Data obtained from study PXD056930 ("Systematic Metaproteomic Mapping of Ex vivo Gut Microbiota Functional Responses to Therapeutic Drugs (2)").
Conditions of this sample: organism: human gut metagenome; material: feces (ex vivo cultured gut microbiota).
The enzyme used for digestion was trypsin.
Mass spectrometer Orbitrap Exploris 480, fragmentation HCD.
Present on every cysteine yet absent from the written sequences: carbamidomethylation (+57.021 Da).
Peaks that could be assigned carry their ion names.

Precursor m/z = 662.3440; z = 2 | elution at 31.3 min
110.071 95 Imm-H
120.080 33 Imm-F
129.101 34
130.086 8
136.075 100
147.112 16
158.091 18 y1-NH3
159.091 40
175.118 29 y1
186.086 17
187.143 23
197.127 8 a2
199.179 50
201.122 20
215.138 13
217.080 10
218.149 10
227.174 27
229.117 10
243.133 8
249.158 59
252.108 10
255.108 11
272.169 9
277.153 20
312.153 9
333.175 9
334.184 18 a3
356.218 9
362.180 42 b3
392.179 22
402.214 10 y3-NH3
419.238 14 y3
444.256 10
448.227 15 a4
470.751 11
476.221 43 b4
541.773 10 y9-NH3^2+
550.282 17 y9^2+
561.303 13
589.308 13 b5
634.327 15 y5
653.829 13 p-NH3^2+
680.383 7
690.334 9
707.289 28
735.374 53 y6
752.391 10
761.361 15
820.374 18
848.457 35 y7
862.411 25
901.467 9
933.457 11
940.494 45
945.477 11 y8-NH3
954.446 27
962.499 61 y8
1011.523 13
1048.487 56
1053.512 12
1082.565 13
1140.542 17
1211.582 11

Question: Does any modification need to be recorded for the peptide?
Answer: Yes, this peptide has cyclisation to pyroglutamate on the N-terminus.

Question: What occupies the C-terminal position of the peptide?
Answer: Arginine (R)

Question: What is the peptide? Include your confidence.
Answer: [-17.0265]-QIHNITNTPFR (0.99)